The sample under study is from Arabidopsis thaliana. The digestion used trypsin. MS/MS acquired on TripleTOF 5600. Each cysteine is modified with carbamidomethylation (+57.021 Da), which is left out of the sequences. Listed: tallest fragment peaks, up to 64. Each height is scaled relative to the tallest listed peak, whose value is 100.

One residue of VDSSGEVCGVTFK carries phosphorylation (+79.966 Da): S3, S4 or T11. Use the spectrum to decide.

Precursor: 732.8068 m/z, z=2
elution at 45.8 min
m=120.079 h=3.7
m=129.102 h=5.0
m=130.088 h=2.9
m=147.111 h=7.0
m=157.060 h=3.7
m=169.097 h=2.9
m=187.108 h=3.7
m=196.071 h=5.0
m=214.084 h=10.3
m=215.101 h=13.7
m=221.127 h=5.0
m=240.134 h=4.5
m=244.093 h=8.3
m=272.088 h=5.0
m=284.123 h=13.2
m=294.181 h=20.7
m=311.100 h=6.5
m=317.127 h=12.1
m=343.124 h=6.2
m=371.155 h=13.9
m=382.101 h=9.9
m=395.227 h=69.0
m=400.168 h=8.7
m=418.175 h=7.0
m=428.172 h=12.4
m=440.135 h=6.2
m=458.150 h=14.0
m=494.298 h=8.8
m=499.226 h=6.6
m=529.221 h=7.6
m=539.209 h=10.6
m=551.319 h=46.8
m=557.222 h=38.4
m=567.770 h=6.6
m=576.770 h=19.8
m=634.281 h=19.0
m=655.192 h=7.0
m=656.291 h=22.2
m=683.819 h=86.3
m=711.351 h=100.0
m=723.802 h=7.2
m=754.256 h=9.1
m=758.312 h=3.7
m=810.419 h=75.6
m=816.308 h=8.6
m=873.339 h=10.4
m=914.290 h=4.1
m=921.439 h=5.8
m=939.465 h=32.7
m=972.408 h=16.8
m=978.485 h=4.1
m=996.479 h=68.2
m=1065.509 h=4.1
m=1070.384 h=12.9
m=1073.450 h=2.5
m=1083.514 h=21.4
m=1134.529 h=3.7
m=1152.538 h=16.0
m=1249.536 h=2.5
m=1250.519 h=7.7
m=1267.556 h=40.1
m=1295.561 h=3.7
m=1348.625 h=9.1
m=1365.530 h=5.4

Answer: S3 (VDS(ph)SGEVCGVTFK). What is seen for b3+ at 382.101 and y10+ at 1083.514 fits S3 and does not fit S4. The observation of y3+ at 395.227, y6+ at 711.351 and y7+ at 810.419 is consistent with S3 and inconsistent with T11.

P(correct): 99%
Annotated peaks: 147.111 = y1+; 294.181 = y2+; 395.227 = y3+; 494.298 = y4+; 551.319 = y5+; 711.351 = y6+; 810.419 = y7+; 939.465 = y8+; 996.479 = y9+; 1083.514 = y10+; 1250.519 = y11+; 1365.530 = y12+; 215.101 = b2+; 382.101 = b3+; 655.192 = b6+; 754.256 = b7+; 914.290 = b8+; 1070.384 = b10+; 129.102 = y1-H2O+; 130.088 = y1-NH3+; 921.439 = y8-H2O+; 978.485 = y9-H2O+; 1065.509 = y10-H2O+; 1152.538 = y11-H3PO4+; 576.770 = y11-H3PO4++; 1267.556 = y12-H3PO4+; 634.281 = y12-H3PO4++; 284.123 = b3-H3PO4+; 371.155 = b4-H3PO4+; 428.172 = b5-H3PO4+; 557.222 = b6-H3PO4+; 656.291 = b7-H3PO4+; 816.308 = b8-H3PO4+; 873.339 = b9-H3PO4+; 972.408 = b10-H3PO4+; 1073.450 = b11-H3PO4+; 187.108 = a2+; 683.819 = precursor-H3PO4++; 723.802 = precursor-H2O++; 317.127 = int VCG; 418.175 = int CGVT; 120.079 = Imm-F